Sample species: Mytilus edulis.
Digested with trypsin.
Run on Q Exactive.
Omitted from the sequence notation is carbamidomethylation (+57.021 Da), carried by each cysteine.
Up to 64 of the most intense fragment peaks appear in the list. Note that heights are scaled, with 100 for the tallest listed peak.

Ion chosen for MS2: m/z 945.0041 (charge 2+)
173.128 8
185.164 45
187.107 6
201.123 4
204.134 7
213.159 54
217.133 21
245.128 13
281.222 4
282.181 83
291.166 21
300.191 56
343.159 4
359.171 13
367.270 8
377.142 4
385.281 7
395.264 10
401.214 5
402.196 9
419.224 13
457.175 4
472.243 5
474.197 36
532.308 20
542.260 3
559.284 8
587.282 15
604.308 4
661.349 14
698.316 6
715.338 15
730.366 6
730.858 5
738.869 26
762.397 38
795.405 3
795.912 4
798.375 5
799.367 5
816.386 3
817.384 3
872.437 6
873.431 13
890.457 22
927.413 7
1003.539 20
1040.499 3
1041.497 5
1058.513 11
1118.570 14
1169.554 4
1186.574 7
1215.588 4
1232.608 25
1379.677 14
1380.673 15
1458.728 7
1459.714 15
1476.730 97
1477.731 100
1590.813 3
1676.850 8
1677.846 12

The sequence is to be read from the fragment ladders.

Neutral precursor mass: 1887.994 Da, from m/z 945.0041 at charge 2+.

y-ion series, C-terminus onward, starting at 19.018 (water plus a proton):
y2 204.134: +185.116 = tentatively G + K, order unknown
y3 291.166: +87.032 = S
y4 419.224: +128.058 = Q
y5 532.308: +113.084 = L/I
y6 661.349: +129.041 = E
y7 762.397: +101.048 = T
y8 890.457: +128.060 = Q
y9 1003.539: +113.082 = L/I
y10 1118.570: +115.031 = D
y11 1232.608: +114.038 = N
y12 1379.677: +147.069 = F
y13 1476.730: +97.053 = P
y15 1676.850: +200.120 = tentatively L/I + S, or T + V, order unknown
Subtract the last y ion from the whole peptide (MH+): 212.15 = tentatively L/I + V, order unknown

With a proton (1.007) as the starting point, the b ladder from the N-terminus reads:
b2 213.159: +212.152 = tentatively L/I + V, order unknown
b3 300.191: +87.032 = S

b 300.191 plus y 1476.730 differs from the neutral mass plus two protons by 113.09 = L/I

Partial sequence: {212.152}SLPFNDLQTELQS{185.116}. I and L are not distinguished.

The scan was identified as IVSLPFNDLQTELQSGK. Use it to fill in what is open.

- IV: calculated 212.152, observed 212.152
- GK: calculated 185.116, observed 185.116
The whole peptide comes to 1887.994 Da, against 1887.994 measured.

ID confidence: very high, 99%
Matched peaks:
173.128	int SL-CO
185.164	a2+
187.107	y2-NH3+
201.123	int SL
204.134	y2+
213.159	b2+
217.133	int PF-CO
245.128	int PF
282.181	b3-H2O+
291.166	y3+
300.191	b3+
343.159	int NDL
359.171	int PFN
377.142	int FND
395.264	b4-H2O+
401.214	y4-H2O+
402.196	y4-NH3+
419.224	y4+
474.197	int PFND
532.308	y5+
587.282	int PFNDL
661.349	y6+
715.338	int PFNDLQ
738.869	y13++
762.397	y7+
795.405	y14++
795.912	y14++ 13C
872.437	y8-H2O+
873.431	y8-NH3+
890.457	y8+
1003.539	y9+
1118.570	y10+
1215.588	y11-NH3+
1232.608	y11+
1379.677	y12+
1380.673	y12+ 13C
1458.728	y13-H2O+
1459.714	y13-NH3+
1476.730	y13+
1477.731	y13+ 13C
1676.850	y15+
1677.846	y15+ 13C